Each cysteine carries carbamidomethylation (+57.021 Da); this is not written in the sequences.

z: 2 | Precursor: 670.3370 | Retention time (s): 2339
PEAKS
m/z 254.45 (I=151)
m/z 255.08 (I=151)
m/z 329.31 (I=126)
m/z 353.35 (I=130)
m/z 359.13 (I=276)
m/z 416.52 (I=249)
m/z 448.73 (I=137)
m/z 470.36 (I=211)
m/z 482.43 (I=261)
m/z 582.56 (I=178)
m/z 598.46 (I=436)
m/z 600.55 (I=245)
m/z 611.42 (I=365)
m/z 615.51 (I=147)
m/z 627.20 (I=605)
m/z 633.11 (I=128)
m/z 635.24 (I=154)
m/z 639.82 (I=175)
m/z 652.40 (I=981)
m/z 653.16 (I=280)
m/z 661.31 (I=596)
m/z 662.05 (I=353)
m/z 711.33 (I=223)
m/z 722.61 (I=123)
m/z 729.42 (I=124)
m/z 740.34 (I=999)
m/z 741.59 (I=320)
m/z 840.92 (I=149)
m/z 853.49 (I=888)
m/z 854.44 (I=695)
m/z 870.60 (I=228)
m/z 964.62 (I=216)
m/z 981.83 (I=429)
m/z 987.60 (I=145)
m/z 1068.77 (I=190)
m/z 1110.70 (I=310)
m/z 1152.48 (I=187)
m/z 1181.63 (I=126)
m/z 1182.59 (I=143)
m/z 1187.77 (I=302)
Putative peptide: ASAEQIEEEVTK[Label:13C(6)]
Conf.: high
Lower-ranked matches: nothing close
Modified residues: a heavy SILAC label on K12; Elemental formula: C49[13C]6H92N14O24; Calculated mass: 1338.6610 Da; Error: -1.2 ppm; Matched intensity: 52%; Cleavages seen: 11 of 11; From protein: Histidine--tRNA ligase, cytoplasmic (Hars1, Q61035); Location: 26-37
Interpreted peaks: 254.45 is y_2 | 353.35 is y_3 | 482.43 is y_4 | 611.42 is y_5 | 740.34 is y_6 | 853.49 is y_7 | 981.83 is y_8 | 1110.70 is y_9 | 1181.63 is y_10 | 635.24 is y_11^2 | 359.13 is b_4 | 600.55 is b_6 | 729.42 is b_7 | 987.60 is b_9 | 1187.77 is b_11 | 964.62 is y_8-17 | 470.36 is b_5-17 | 711.33 is b_7-18 | 582.56 is b_6-18 or y_10-18^2 | 661.31 is p-18^2

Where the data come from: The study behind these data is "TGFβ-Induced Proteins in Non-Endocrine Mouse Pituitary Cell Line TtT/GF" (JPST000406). organism=Mus musculus. Digested with trypsin. Instrument: LTQ Orbitrap. MS2 resolution: low (0.5 m/z tolerance).